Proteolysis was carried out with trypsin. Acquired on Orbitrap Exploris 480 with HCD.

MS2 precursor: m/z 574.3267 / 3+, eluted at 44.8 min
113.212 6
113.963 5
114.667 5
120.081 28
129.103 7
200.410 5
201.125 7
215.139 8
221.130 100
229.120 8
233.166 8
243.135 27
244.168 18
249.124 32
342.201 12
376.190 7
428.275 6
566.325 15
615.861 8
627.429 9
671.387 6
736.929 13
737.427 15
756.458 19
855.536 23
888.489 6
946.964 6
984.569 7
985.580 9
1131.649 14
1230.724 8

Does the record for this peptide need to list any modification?
The answer is no.

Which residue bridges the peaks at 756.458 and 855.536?
Delta = 99.078; match: valine (V) (residue mass 99.068).

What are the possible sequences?
TFIEVFEVEAAKLPK (confidence 0.99)

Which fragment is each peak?
120.081	F immonium
129.103	y1-18
201.125	int. EV-28
215.139	int. IE-28
221.130	a2
229.120	int. EV
243.135	int. IE
244.168	y2
249.124	b2
376.190	int. EVF
428.275	y8^2+
566.325	y10^2+
615.861	y11^2+
627.429	y6
671.387	y12-18^2+
736.929	y13^2+
737.427	y13^2+ isotope
756.458	y7
855.536	y8
984.569	y9
1131.649	y10
1230.724	y11

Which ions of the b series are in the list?
b2.

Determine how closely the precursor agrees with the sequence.
Referenced to the computed m/z of 574.3222, the error is +7.9 ppm.